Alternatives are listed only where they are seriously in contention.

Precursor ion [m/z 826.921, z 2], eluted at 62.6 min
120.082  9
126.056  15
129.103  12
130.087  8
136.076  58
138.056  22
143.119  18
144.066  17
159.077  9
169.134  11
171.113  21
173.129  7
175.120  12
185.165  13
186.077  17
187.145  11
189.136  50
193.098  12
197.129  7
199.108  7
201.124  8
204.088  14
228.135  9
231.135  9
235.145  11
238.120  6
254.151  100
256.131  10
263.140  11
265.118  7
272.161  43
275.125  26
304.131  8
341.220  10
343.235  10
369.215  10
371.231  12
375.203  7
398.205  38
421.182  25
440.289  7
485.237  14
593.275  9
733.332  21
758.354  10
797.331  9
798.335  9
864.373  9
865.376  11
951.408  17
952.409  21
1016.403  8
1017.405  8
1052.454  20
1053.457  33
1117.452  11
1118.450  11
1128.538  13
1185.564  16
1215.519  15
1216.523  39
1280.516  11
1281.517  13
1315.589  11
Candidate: no reliable match
Precursor neutral mass: 1651.827 Da

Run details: The study covers Candidatus Kuenenia stuttgartensis and Candidatus Brocadia sapporoensis. Conditions of this sample: material: enrichment culture biomass. Enzyme used for proteolysis: trypsin. Instrument and fragmentation method: Q Exactive, HCD.